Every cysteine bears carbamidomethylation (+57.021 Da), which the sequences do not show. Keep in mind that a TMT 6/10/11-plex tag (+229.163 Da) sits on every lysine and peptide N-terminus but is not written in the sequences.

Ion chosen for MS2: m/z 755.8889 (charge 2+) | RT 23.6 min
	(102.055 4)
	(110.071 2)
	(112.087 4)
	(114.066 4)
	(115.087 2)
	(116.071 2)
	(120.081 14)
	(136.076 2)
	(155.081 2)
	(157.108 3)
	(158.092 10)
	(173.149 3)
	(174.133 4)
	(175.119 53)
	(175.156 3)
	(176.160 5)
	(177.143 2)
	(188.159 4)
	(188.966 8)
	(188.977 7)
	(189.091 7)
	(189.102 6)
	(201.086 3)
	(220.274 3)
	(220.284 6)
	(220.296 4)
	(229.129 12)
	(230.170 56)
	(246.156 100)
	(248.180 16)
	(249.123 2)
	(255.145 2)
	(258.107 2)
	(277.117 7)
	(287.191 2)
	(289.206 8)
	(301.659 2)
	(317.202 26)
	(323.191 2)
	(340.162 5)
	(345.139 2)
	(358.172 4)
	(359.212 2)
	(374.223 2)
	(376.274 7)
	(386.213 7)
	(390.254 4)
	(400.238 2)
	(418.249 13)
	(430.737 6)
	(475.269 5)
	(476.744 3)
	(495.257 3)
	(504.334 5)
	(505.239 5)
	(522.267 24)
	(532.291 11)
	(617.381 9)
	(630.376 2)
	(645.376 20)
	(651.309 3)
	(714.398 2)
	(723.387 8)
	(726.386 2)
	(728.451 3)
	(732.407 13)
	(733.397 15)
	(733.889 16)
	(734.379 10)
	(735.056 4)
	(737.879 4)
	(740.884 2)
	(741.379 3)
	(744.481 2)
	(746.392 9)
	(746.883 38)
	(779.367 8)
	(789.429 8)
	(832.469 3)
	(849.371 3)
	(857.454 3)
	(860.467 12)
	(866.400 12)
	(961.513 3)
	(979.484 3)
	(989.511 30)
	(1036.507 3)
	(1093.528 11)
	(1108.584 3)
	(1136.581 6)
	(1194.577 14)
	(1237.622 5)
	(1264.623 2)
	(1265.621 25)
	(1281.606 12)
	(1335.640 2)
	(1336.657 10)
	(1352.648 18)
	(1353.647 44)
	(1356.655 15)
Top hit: STGGISGAEFEAR
Confidence in the match: near certain, 99%
Competing matches: -
Calculated monoisotopic mass: 1509.7626 Da | Precursor error: +0.4 ppm | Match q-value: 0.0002
Peaks accounted for: 175.119 -> y1, 246.156 -> y2, 522.267 -> y4, 651.309 -> y5, 779.367 -> y7, 866.400 -> y8, 979.484 -> y9, 1036.507 -> y10, 1093.528 -> y11, 1194.577 -> y12, 317.202 -> b1, 418.249 -> b2, 475.269 -> b3, 532.291 -> b4, 645.376 -> b5, 732.407 -> b6, 789.429 -> b7, 860.467 -> b8, 989.511 -> b9, 1136.581 -> b10, 1265.621 -> b11, 1336.657 -> b12, 157.108 -> y1-H2O, 158.092 -> y1-NH3, 229.129 -> y2-NH3, 358.172 -> y3-NH3, 505.239 -> y4-NH3, 849.371 -> y8-NH3, 400.238 -> b2-H2O, 714.398 -> b6-H2O, 289.206 -> a1, 390.254 -> a2, 617.381 -> a5, 832.469 -> a8, 961.513 -> a9, 1108.584 -> a10, 1237.622 -> a11, 746.883 -> precursor-H2O^2, 201.086 -> int. AE, 249.123 -> int. EF-CO, 258.107 -> int. GAE, 277.117 -> int. EF, 345.139 -> int. SGAE, 102.055 -> imm(E), 112.087 -> imm(R-NH3), 120.081 -> imm(F), 230.170 -> whole tag

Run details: In terms of species, the sample is from Oceanidesulfovibrio marinus. The sample: run type: fraction series; strain: CS1; material: cells. The digest was prepared with trypsin. The peptide ions were fragmented by HCD; the mass spectrometer was Q Exactive Plus.